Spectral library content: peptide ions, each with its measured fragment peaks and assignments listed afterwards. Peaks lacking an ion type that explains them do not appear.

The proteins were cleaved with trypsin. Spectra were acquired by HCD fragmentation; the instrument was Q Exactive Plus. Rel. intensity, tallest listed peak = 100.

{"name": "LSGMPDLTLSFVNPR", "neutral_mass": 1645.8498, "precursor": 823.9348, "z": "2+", "productMz": [104.053,120.081,173.128,175.119,183.112,185.091,187.144,197.128,201.123,212.104,213.087,215.139,235.108,240.134,258.144,272.172,276.100,326.171,361.189,386.214,427.219,485.282,629.843,632.351,719.383,832.467,933.513,1046.598,1161.632,1258.677], "int": [7.6,32.0,5.1,16.1,6.5,6.0,5.4,3.9,12.2,6.1,22.8,4.3,17.8,51.6,46.8,10.8,3.8,10.5,6.8,11.2,6.1,8.2,8.4,11.9,30.5,25.2,34.3,19.0,12.0,100.0], "ann": ["immonium M","immonium F","a_2+","y_1+","b_2-H2O+","int(PD-CO)","int(LT-CO)","int(LT-H2O)","b_2+","int(NP)","int(PD)","int(LT)","int(SF)","b_3-H2O+","b_3+","y_2+","int(SGM)","int(PDL)","int(FVN)","y_3+","int(PDLT)","y_4+","y_11++","y_5+","y_6+","y_7+","y_8+","y_9+","y_10+","y_11+"]}
Certainty: 0.99